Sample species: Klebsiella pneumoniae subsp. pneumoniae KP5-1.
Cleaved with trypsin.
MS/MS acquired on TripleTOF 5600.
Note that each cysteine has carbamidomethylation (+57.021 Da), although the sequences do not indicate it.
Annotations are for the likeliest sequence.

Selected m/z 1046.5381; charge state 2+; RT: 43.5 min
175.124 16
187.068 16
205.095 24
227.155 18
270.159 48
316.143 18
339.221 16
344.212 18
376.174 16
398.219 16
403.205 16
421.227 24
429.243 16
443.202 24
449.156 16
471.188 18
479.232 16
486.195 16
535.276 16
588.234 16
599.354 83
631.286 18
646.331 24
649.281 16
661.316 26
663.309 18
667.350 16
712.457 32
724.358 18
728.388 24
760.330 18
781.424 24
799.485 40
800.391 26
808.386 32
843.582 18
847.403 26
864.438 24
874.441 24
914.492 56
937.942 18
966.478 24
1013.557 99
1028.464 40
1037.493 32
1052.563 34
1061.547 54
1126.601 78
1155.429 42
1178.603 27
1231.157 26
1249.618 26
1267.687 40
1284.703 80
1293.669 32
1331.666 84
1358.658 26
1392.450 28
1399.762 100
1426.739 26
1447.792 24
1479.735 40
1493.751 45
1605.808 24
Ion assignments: 175.124: y1, 599.354: y5, 712.457: y6, 799.485: y7, 914.492: y8, 1013.557: y9, 1284.703: y12, 1399.762: y13, 205.095: b2, 808.386: b7, 966.478: b9, 1178.603: b11, 1293.669: b12, 1493.751: b14, 1267.687: y12-NH3, 847.403: b8-H2O, 1061.547: b10-H2O
Candidate: GFLFDLDGTLVDSLPVVER 99%
Mods: none | Formula: C96H150N22O30 | Precursor error: -13.0 ppm | Observed mass: 2091.062 Da